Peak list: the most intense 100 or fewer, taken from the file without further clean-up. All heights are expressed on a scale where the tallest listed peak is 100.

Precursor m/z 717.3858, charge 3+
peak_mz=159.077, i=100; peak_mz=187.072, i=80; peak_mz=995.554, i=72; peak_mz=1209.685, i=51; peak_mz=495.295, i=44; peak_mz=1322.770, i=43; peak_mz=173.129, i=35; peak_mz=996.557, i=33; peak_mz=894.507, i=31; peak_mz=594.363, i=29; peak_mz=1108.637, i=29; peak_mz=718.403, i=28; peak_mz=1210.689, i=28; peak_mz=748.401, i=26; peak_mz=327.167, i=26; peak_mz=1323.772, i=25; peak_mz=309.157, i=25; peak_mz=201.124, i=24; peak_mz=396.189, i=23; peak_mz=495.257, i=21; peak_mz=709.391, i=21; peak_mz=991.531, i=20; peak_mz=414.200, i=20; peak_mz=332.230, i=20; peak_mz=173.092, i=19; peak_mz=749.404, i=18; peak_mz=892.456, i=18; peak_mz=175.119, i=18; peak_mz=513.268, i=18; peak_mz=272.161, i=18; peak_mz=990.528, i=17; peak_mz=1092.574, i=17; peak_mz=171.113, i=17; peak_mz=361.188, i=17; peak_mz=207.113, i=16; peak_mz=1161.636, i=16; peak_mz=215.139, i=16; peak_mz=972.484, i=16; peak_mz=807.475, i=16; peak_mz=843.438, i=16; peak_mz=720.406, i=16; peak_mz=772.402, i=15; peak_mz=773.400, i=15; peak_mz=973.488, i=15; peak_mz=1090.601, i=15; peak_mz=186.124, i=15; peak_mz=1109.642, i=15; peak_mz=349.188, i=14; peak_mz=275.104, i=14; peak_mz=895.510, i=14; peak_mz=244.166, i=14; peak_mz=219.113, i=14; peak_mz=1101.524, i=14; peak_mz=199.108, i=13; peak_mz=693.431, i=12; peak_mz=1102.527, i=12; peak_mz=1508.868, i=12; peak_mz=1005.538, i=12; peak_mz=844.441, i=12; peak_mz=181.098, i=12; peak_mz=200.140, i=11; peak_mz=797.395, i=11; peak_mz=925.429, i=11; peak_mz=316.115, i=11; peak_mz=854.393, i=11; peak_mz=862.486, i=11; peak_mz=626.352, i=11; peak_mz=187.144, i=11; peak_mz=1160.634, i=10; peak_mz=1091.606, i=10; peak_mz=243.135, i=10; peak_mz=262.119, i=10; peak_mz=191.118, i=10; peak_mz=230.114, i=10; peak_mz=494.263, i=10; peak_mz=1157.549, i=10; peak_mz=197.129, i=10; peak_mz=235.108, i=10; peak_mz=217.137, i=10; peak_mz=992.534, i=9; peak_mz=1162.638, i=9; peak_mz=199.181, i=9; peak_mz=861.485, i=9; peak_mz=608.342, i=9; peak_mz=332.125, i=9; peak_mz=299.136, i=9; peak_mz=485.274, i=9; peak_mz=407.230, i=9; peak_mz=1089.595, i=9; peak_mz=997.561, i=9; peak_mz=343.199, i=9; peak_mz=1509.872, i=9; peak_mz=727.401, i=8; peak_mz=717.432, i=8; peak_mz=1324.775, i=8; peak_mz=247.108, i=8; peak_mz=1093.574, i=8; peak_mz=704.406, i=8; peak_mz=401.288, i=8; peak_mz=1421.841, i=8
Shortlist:
#1 DAEPTQSVLTITSNVVYGKK	secure
Modified residues: none | Precursor error: +4.1 ppm | Bond coverage: 14 of 19 | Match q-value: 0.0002 | Protein's organism: Fusobacterium nucleatum | Neutral mass: 2149.136 Da | Order not fixed by the main ion series: D1-A2, P4-Q6, G18-K20
Explained peaks:
- a2, 159.077
- b2, 187.072
- internal PTQ-H2O, 309.157
- b3, 316.115
- internal PTQ, 327.167
- y3, 332.230
- internal YGK, 349.188
- internal PTQS, 414.200
- y4, 495.295
- internal PTQSV, 513.268
- y5, 594.363
- internal PTQSVL, 626.352
- y6, 693.431
- y7, 807.475
- y8, 894.507
- y8 M+1, 895.510
- y9, 995.554
- y9 M+1, 996.557
- y9 M+2, 997.561
- y10, 1108.637
- y10 M+1, 1109.642
- y11, 1209.685
- y11 M+1, 1210.689
- y12, 1322.770
- y12 M+1, 1323.772
- y12 M+2, 1324.775
- y13, 1421.841
- y14, 1508.868
- y14 M+1, 1509.872

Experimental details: organism=Fusobacterium nucleatum subsp. nucleatum ATCC 23726. Sample conditions: strain: ATCC 23726; material: cells; genome: NZ_CP028109.1. The proteins were cleaved with trypsin. The fragmentation method was HCD, and the measurements were made on Orbitrap Fusion.